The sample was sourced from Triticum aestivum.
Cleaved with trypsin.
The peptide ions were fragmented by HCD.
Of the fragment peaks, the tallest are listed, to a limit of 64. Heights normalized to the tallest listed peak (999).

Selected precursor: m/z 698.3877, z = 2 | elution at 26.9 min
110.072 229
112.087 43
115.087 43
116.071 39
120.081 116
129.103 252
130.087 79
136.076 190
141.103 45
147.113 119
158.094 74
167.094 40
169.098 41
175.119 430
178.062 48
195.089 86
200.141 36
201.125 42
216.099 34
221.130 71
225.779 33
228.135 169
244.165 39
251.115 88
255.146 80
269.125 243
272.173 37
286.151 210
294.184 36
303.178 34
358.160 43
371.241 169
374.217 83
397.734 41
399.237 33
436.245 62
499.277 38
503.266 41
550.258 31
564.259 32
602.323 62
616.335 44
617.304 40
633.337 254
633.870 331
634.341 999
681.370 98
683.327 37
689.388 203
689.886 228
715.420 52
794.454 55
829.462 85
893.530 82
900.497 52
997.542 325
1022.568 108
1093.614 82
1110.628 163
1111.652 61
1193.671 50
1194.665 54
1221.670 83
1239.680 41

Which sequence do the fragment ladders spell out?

A neutral mass of 1394.761 Da follows from the precursor at m/z 698.3877 with charge 2+.

Stepping through the y ions from the C-terminus, beginning from water plus a proton (19.018):
y1 175.119: +156.101 = R
y2 303.178: +128.059 = Q
y3 374.217: +71.039 = A
y4 503.266: +129.049 = maybe E
y5 602.323: +99.057 = V
y6 715.420: +113.097 = L/I
y7 829.462: +114.042 = N
y8 900.497: +71.035 = A
y9 997.542: +97.045 = P
y10 1110.628: +113.086 = L/I
Gap from the last y ion to MH+: 285.14 = maybe E + R, or V + W; order not shown

b ladder, starting at 1.007 for a proton, read from the N-terminus:
b2 286.151: +285.144 = maybe E + R, or V + W; order not shown
b3 399.237: +113.086 = L/I
b 681.370: +282.133 = a gap, left open
b 794.454: +113.084 = L/I
b 893.530: +99.076 = V
b 1022.568: +129.038 = maybe E
b 1093.614: +71.046 = A
b 1221.670: +128.056 = Q
How far from the last b ion to MH+ minus water? 156.09 = R

Result: [gap 285.144]LPANLV[gap 129.038]AQR, incomplete where a mass is shown. L stands for leucine or isoleucine, which have the same mass.

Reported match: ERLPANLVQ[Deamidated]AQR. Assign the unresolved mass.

285.144 Da is ER, whose residues add up to 285.144.
129.038 Da is Q[Deamidated], whose residues add up to 129.043.
Whole peptide: calculated 1394.763 Da, measured 1394.761.

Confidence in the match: 99%
Fragment assignments:
175.119	y1
633.870	y11^2
997.542	y9
269.125	b2-17
689.886	parent-17^2
286.151	b2
689.388	parent-18^2
228.135	internal NL
371.241	a3
1110.628	y10
1022.568	b9
681.370	b6
829.462	y7
1221.670	b11
374.217	y3
1093.614	b10
893.530	b8
158.094	y1-17
602.323	y5
794.454	b7
1194.665	a11 iso1
900.497	y8
715.420	y6
1193.671	a11
141.103	internal PA-28
112.087	R-17 immonium
503.266	y4
397.734	b7^2
169.098	internal PA
499.277	y9^2
200.141	internal NL-28
303.178	y2
399.237	b3